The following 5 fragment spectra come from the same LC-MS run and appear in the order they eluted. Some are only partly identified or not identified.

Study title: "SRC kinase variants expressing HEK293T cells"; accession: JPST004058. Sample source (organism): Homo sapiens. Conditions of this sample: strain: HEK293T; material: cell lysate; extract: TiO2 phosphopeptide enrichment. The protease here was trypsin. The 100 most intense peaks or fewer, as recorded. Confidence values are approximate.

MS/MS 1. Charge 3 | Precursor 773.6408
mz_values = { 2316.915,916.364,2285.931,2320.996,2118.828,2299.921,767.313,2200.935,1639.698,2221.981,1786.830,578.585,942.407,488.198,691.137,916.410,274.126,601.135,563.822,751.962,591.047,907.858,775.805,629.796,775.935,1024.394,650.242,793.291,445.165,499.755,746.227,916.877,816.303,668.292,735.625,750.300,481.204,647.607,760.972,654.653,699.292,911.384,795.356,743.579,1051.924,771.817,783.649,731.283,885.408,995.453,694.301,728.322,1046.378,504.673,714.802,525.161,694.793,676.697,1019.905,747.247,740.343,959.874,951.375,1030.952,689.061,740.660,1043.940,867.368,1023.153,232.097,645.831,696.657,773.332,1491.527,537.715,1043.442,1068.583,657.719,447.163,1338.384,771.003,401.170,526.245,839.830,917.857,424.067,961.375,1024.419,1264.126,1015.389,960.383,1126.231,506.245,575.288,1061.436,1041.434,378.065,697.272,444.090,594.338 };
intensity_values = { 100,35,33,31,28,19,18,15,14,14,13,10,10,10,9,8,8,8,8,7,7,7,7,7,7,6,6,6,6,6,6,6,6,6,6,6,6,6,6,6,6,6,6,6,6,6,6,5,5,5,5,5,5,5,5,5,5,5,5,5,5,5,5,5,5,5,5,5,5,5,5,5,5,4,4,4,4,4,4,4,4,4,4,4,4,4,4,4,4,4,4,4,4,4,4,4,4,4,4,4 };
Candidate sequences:
- AEAESPGGASESDQDGGHES[+79.9663]PPK | 0.40
- AEAESPGGASES[+79.9663]DQDGGHESPPK | 0.15
- AEAESPGGAS[+79.9663]ESDQDGGHESPPK | 0.05
The peaks do not settle the modification site.
Marked peaks (top candidate): 916.364 [y18^2]; 959.874 [y19^2]; 1024.394 [y20^2]; 2118.828 [y21]; 401.170 [b4]; 488.198 [b5]; 699.292 [b8]; 867.368 [y18-98^2]; 1015.389 [y20-18^2]; 960.383 [y19^2 M+1]

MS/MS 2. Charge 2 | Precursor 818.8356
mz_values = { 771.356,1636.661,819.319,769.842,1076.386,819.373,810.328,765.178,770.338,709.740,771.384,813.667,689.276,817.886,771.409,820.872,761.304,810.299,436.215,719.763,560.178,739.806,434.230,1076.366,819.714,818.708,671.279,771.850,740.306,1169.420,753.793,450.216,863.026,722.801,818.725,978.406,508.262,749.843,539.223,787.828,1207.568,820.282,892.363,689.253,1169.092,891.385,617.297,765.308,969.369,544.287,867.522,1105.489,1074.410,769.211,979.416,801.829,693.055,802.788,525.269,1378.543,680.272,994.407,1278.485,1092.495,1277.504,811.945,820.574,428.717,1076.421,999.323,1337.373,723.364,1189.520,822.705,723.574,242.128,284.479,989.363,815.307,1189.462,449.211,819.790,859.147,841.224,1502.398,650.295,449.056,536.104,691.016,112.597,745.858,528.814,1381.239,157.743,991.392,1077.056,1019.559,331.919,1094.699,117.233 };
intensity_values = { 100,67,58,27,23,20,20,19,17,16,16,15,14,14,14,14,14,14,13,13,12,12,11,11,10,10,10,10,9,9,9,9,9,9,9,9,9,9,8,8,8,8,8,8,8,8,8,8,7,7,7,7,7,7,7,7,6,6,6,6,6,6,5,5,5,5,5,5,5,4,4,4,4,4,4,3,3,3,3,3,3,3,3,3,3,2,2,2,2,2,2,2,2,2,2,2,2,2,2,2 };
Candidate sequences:
- ASTTSLSGS[+79.9663]DSETEGK | 0.70
- ASTTSLS[+79.9663]GSDSETEGK | 0.15
- ASTTSLSGSDS[+79.9663]ETEGK | 0.10
The peaks do not settle the modification site.
Marked peaks (top candidate): 434.230 [y4]; 650.295 [y6]; 989.363 [y9]; 1076.386 [y10]; 1189.462 [y11]; 689.276 [y13^2]; 739.806 [y14^2]; 1074.410 [b11]; 891.385 [y9-98]; 978.406 [y10-98]; 680.272 [y13-18^2]; 969.369 [b10-18]; 1105.489 [b12-98]; 769.842 [precursor-98^2]; 810.328 [precursor-17^2]; 740.306 [y14^2 M+1]; 770.338 [precursor-98^2 M+1]; 979.416 [y10-98 M+1]

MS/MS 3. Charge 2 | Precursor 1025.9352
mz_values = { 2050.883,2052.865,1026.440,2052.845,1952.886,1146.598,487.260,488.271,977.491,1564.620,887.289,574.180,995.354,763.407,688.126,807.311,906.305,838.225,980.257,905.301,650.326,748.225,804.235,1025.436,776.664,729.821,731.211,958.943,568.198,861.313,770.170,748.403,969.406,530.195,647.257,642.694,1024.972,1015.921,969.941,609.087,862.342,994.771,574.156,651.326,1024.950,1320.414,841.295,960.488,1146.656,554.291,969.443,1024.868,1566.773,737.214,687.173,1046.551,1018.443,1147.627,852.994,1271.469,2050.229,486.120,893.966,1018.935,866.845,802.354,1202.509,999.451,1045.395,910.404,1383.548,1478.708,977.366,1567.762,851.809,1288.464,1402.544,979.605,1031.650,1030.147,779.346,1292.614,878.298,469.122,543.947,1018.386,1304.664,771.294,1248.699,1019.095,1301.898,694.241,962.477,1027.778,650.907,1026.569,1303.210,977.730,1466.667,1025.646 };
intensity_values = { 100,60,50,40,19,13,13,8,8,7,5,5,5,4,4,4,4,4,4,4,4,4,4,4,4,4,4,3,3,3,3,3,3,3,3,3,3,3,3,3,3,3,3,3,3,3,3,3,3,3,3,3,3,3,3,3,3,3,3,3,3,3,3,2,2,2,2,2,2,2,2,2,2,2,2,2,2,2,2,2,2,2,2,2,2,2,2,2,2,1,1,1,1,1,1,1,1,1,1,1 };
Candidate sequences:
- SGSSS[+79.9663]SSSGTPASQLYPQSR | 0.30
- S[+79.9663]GSSSSSSGTPASQLYPQSR | 0.20
- SGSS[+79.9663]SSSSGTPASQLYPQSR | 0.15
- SGS[+79.9663]SSSSSGTPASQLYPQSR | 0.10
The peaks do not settle the modification site.
Marked peaks (top candidate): 487.260 [y4]; 650.326 [y5]; 763.407 [y6]; 1146.598 [y10]; 1304.664 [y12]; 1478.708 [y14]; 910.404 [y17^2]; 486.120 [b5]; 804.235 [b9]; 905.301 [b10]; 1288.464 [b14]; 1564.620 [b16]; 960.488 [y8-18]; 807.311 [b10-98]; 887.289 [b10-18]; 1383.548 [b15-18]; 1466.667 [b16-98]; 651.326 [y5 M+1]; 906.305 [b10 M+1]

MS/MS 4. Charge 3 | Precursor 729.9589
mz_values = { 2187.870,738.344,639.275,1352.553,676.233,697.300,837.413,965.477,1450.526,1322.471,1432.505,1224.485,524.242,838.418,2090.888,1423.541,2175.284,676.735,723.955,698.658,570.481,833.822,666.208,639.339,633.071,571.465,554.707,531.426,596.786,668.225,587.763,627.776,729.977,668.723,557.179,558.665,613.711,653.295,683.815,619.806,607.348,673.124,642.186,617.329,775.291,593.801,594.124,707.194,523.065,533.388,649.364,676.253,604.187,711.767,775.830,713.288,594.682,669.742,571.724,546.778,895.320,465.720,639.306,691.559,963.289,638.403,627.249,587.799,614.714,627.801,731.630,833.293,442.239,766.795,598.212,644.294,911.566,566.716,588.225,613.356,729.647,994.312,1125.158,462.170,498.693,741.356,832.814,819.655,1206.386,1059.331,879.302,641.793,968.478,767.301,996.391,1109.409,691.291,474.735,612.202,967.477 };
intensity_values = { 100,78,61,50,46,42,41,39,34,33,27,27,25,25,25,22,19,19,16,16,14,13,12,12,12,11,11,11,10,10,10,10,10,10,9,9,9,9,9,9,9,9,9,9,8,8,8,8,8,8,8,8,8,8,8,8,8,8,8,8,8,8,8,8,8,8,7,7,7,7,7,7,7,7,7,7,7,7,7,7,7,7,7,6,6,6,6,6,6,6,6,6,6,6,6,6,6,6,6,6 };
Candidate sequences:
- QTRSS[+79.9663]GS[+79.9663]ETEQVVDFSDR | 0.25
- QTRS[+79.9663]SGS[+79.9663]ETEQVVDFSDR | 0.20
- QTRS[+79.9663]S[+79.9663]GSETEQVVDFSDR | 0.15
- QT[+79.9663]RSSGS[+79.9663]ETEQVVDFSDR | 0.05
The peaks do not settle the modification site.
Marked peaks (top candidate): 524.242 [y4]; 639.275 [y5]; 738.344 [y6]; 837.413 [y7]; 965.477 [y8]; 612.202 [b10^2]; 676.233 [b11^2]; 1450.526 [b12]; 832.814 [b14^2]; 996.391 [b9-98]; 498.693 [b9-98^2]; 1206.386 [b10-17]; 627.249 [b11-98^2]; 1352.553 [b12-98]; 1432.505 [b12-18]; 766.795 [b13-17^2]; 697.300 [precursor-98^3]; 723.955 [precursor-18^3]; 2187.870 [precursor]; 676.735 [b11^2 M+1]; 767.301 [b13-17^2 M+1]; 838.418 [y7 M+1]

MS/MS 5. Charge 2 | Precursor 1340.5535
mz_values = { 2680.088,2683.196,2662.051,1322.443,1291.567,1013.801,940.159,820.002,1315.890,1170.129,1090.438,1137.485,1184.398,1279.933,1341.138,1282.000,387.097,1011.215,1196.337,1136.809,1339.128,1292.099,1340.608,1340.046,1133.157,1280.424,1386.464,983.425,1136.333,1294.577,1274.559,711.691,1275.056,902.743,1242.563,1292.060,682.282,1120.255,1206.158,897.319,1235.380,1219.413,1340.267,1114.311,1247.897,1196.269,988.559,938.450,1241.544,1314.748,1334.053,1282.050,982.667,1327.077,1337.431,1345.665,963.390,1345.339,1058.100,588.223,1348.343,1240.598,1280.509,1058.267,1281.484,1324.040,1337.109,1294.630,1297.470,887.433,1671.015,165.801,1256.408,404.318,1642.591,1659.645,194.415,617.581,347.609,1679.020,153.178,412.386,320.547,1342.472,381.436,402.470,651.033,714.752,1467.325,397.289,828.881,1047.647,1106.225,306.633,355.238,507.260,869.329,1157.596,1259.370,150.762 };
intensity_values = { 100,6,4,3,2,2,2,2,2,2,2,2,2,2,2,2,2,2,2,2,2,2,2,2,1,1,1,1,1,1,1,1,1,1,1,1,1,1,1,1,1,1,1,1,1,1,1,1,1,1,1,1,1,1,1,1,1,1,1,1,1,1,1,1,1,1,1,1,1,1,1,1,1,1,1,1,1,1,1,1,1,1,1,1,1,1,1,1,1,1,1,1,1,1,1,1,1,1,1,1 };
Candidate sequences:
- NQSEEQSEASS[+79.9663]EQLDQFTQSAEK | 0.25
- NQSEEQSEASSEQLDQFTQS[+79.9663]AEK | 0.15
- NQSEEQSEAS[+79.9663]SEQLDQFTQSAEK | 0.05
- NQSEEQSEASSEQLDQFT[+79.9663]QSAEK | 0.05
The peaks do not settle the modification site.
Marked peaks (top candidate): 938.450 [y8]; 1294.630 [y11]; 588.223 [b5]; 1090.438 [b10]; 1386.464 [b12]; 1291.567 [precursor-98^2]; 2680.088 [precursor]; 1292.060 [precursor-98^2 M+1]